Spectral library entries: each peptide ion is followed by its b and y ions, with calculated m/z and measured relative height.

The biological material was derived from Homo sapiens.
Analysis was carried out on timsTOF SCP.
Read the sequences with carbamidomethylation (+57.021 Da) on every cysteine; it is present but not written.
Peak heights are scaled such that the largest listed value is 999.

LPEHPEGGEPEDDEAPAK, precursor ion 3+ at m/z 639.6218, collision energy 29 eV
315.203	285	y3
373.172	188	y7^2
386.240	206	y4
409.196	252	b8^2
473.717	350	b9^2
477.246	303	b4
486.219	999	y9^2
515.282	98	y5
522.243	108	b10^2
574.298	84	b5
586.765	257	b11^2
630.309	157	y6
701.792	174	b13^2
703.341	126	b6
720.810	272	y14^2
745.336	188	y7
760.362	164	b7
766.313	151	b14^2
789.339	265	y15^2
817.384	136	b8
853.861	77	y16^2
874.379	147	y8
902.387	213	y17^2
946.427	206	b9
971.432	223	y9

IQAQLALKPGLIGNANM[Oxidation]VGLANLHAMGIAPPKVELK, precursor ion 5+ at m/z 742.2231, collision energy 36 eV
313.187	181	b3
441.246	999	b4
554.330	733	b5
713.456	723	y6
810.508	86	y7

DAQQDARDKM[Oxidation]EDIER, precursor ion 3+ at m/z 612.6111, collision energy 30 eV
304.162	304	y2
315.130	592	b3
404.679	98	y6^2
417.246	744	y3
443.188	391	b4
514.741	999	b9^2
532.273	364	y4
558.215	423	b5
604.290	554	y9^2
639.809	771	y10^2
652.780	662	b11^2
661.315	119	y5
697.322	114	y11^2
710.294	630	b12^2
761.352	548	y12^2
766.836	510	b13^2
785.354	337	b7
808.351	966	y6
825.381	695	y13^2
831.357	825	b14^2
900.381	445	b8
936.445	396	y7
1028.476	478	b9
1051.472	358	y8

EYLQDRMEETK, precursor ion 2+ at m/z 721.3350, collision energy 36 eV
248.160	863	y2
377.203	406	y3
649.283	999	b5
793.387	457	y6
1036.473	906	y8
1065.467	550	b8
1149.557	474	y9
1194.510	728	b9
1295.557	483	b10

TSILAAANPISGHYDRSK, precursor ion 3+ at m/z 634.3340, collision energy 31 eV
302.171	697	b3
390.246	442	y3
486.292	442	b5
505.273	268	y4
580.296	758	y10^2
637.318	999	y11^2
668.336	932	y5
672.836	597	y12^2
708.355	583	y13^2
743.873	939	y14^2
800.416	925	y15^2
805.395	664	y6
856.958	650	y16^2
862.417	697	y7
949.449	537	y8
1159.585	630	y10

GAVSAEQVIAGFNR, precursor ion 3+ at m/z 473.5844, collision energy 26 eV
228.134	113	b3
282.648	351	y5^2
289.162	214	y2
315.166	258	b4
339.190	229	y6^2
386.203	171	b5
493.252	363	y4
515.246	221	b6
564.289	999	y5
643.305	376	b7
677.373	508	y6
742.373	87	b8
776.441	188	y7
904.500	236	y8

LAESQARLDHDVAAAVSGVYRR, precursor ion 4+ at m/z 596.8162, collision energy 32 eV
314.171	272	b3
325.690	853	y5^2
525.296	748	y10^2
600.299	544	b6
758.387	999	y14^2

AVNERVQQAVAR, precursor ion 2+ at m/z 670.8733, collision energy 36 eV
246.156	999	y2
345.224	586	y3
414.198	539	b4
416.262	666	y4
544.320	127	y5
570.299	599	b5
669.368	613	b6
672.379	999	y6
771.447	966	y7
797.426	340	b7
1095.591	553	b10
1166.628	766	b11